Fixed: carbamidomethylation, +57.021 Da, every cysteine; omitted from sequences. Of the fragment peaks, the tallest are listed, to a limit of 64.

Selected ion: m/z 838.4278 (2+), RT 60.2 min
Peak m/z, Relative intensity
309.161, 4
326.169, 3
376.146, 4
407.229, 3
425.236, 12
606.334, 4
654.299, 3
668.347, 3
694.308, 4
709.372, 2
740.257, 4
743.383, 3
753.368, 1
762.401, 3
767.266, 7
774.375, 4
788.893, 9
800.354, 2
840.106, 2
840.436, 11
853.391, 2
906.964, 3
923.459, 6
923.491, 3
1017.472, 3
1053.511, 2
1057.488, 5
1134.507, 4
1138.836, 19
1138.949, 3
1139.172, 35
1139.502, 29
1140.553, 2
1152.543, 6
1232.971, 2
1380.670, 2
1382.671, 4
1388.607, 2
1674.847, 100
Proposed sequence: VPVEVNDYPGFVANR
Confidence: 90%
Other possibilities: -
Modified residues: none
Calculated mass: 1674.8366 Da
Precursor mass error: +2.7 ppm
Cleavages seen: 6 of 14
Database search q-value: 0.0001
Residues the ladder does not order: P2-V3, N6-D7, Y8-G10, F11-R15
Fragment assignments: b(4) 425.236, y(14)++ 788.893, y(10) 1152.543, y(8) 923.459, y(5) 606.334, b(4)-H2O 407.229, y(7)-NH3 743.383, y(12) 1380.670, b(7) 753.368

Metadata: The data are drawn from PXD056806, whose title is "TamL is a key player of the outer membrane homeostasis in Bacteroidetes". Organism of origin: Flavobacterium johnsoniae. Sample details: medium: CYE medium. The protease used was trypsin. The instrument in this experiment was timsTOF Pro.